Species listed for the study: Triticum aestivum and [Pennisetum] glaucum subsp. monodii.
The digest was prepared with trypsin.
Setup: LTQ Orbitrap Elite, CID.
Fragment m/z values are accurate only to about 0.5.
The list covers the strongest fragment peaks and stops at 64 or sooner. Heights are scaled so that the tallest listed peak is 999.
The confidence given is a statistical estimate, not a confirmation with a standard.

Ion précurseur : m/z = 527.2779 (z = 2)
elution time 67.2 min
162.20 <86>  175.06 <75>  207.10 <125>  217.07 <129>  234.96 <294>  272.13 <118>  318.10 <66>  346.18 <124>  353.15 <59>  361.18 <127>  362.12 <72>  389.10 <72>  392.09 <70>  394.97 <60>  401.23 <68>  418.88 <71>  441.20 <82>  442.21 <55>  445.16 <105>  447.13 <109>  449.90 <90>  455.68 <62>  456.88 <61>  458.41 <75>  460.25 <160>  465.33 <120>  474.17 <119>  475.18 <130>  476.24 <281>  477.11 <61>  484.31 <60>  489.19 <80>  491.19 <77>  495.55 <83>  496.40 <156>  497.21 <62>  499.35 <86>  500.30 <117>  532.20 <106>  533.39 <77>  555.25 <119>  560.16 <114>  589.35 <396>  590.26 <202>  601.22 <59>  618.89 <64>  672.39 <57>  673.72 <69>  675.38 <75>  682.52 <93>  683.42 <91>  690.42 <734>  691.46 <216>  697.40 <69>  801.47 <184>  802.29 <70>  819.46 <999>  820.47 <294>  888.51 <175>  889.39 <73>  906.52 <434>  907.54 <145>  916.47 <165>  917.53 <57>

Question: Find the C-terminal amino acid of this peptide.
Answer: Lysine, written K.

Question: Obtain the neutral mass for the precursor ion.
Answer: The m/z less the proton mass (1.00728), all multiplied by 2, is 1052.541 Da.

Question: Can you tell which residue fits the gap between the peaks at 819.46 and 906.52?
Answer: For a gap of 87.06, the match is serine (S), with residue mass 87.03.

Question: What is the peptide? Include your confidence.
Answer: FSETLDTIK, near certain

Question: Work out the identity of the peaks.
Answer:
361.18  y3
476.24  y4
589.35  y5
690.42  y6
819.46  y7
906.52  y8
465.33  b4
458.41  y4-H2O
672.39  y6-H2O
801.47  y7-H2O
888.51  y8-H2O
217.07  b2-H2O
346.18  b3-H2O
447.13  b4-H2O
675.38  b6-H2O
207.10  a2
477.11  y4 M+1
590.26  y5 M+1
691.46  y6 M+1
802.29  y7-H2O M+1
820.47  y7 M+1

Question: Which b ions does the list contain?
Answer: b4.

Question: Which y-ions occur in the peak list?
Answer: y3, y4, y5, y6, y7 and y8.

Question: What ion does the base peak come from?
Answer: The ion observed at m/z 819.46 is y7. It represents the last 7 residues (ETLDTIK), charge 1+.